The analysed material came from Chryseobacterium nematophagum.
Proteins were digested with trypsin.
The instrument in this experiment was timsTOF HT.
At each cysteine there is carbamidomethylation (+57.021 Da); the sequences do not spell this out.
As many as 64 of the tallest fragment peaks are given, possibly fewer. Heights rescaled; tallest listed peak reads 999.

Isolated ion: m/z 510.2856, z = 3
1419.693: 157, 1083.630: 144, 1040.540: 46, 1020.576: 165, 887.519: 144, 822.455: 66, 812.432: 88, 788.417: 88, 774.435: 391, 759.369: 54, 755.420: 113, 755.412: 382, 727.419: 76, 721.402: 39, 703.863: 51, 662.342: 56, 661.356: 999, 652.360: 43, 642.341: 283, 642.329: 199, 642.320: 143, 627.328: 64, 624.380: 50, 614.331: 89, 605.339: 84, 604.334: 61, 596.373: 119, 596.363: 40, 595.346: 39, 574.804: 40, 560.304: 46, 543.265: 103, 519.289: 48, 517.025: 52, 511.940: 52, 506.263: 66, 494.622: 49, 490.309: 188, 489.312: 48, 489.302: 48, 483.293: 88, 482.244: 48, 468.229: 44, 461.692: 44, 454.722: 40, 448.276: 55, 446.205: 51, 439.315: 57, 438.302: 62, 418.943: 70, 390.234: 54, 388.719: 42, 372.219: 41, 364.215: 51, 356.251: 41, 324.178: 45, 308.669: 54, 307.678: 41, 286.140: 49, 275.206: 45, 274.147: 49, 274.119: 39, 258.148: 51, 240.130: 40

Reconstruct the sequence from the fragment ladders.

The neutral mass is 1527.835 Da for the 3+ precursor at m/z 510.2856.

From a start of water plus a proton (19.018), the y ions read from the C-terminal end:
y2 275.206: +256.188 = a mass that would fit K + K
y3 390.234: +115.028 = D
y4 489.302: +99.068 = V
y5 604.334: +115.032 = D
y6 661.356: +57.022 = G
y7 774.435: +113.079 = L/I
y8 887.519: +113.084 = L/I
y10 1083.630: +196.111 = perhaps P + V (order unknown)
From the last y ion to the whole peptide (MH+): 445.21 = unidentified residues

b series | from N-terminus | start H+ (1.007):
b? 446.205: +445.198 = unidentified residues
b? 543.265: +97.060 = P
b? 642.329: +99.064 = V
b? 755.412: +113.083 = L/I
b? 1040.540: +285.128 = perhaps E + R, or V + W (order unknown)

Combined: [445.198]PVLLGDVD[256.188]. These steps give only the mass of each gap. Any L could be I.

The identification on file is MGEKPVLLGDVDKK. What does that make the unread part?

MGEK accounts for the 445.198 gap (calc. 445.200).
KK accounts for the 256.188 gap (calc. 256.190).
Peptide mass: 1527.833 Da (calculated).

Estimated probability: 99%
Peaks accounted for: 661.356 = y6, 774.435 = y7, 755.412 = b7, 642.329 = b6, 1083.630 = y10, 887.519 = y8, 543.265 = b5, 614.331 = a6, 727.419 = a7, 604.334 = y5, 390.234 = y3, 446.205 = b4, 286.140 = LGD internal, 489.302 = y4, 1040.540 = b10, 275.206 = y2, 372.219 = y3-H2O, 595.346 = PVLLGD internal